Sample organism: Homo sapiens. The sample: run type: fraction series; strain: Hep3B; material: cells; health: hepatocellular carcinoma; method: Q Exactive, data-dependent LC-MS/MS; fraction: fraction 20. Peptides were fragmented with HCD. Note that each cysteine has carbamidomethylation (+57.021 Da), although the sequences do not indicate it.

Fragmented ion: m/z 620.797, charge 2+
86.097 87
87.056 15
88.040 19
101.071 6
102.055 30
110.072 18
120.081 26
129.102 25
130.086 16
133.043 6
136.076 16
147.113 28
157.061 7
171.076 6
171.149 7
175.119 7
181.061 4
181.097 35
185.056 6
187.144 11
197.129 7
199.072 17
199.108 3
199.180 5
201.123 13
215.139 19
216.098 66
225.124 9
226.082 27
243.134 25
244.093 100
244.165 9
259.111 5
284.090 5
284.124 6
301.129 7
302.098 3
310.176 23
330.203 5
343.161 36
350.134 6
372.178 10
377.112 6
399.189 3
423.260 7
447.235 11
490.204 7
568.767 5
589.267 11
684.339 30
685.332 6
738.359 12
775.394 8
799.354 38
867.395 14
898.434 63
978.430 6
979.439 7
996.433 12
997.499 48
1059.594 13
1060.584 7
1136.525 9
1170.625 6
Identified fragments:
  147.113 y1
  310.176 y2
  423.260 y3
  684.339 y5
  898.434 y7
  997.499 y8
  244.093 b2
  343.161 b3
  129.102 y1-H2O
  130.086 y1-NH3
  226.082 b2-H2O
  87.056 a1
  216.098 a2
  377.112 DTC internal
  86.097 imm. L/I
  88.040 imm. D
  102.055 imm. E
  133.043 imm. C(cam)
  136.076 imm. Y
Candidate: NEVVDTCLYK
Conf.: secure
Other possibilities: n/a
PTMs: only the fixed ones | Formula: C53H85N13O19S | Monoisotopic mass: 1239.5805 Da | From protein: Protein phosphatase 1A (PPM1A, P35813) | Location: 269-278 | Order not fixed by the main ion series: N1-E2, V4-D5, T6-C7